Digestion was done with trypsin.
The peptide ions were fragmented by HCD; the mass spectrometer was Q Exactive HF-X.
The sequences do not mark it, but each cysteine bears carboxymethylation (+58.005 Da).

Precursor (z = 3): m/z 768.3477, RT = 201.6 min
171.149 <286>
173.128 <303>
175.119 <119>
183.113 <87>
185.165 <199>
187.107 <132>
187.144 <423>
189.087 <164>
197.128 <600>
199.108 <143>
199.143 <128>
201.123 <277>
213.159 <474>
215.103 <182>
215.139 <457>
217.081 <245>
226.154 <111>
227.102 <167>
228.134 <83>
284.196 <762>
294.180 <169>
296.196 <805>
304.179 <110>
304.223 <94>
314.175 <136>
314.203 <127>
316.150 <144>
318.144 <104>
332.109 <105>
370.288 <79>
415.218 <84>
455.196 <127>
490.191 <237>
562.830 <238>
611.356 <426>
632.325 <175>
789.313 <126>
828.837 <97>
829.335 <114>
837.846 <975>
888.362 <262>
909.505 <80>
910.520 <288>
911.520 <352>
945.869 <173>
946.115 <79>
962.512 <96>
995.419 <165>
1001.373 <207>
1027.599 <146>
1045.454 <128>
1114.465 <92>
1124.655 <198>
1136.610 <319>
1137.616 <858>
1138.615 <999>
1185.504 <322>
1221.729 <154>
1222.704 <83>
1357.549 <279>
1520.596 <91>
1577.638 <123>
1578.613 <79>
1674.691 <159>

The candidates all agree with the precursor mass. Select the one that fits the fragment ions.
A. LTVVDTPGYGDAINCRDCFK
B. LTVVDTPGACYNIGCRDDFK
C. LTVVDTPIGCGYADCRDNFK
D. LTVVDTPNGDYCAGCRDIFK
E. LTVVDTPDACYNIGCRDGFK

Choose A, LTVVDTPGYGDAINCRDCFK. Matching b and y ions: 16 for A, 11 for B, 10 for C, 10 for D and 10 for E.

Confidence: near certain, 99%
What each peak is: {"y2": 294.180, "y3": 455.196, "y7": 1001.373, "y8": 1114.465, "y9": 1185.504, "y11": 1357.549, "y12": 1520.596, "y13": 1577.638, "y13(2+)": 789.313, "y14": 1674.691, "y14(2+)": 837.846, "y15(2+)": 888.362, "y16(2+)": 945.869, "y17(2+)": 995.419, "b2": 215.139, "b3": 314.203, "y14-H2O(2+)": 828.837, "y14-NH3(2+)": 829.335, "b2-H2O": 197.128, "b3-H2O": 296.196, "a2": 187.144, "int(VDT)": 316.150, "int(PGY)": 318.144, "int(TVVD)": 415.218, "int(PGYGD)": 490.191}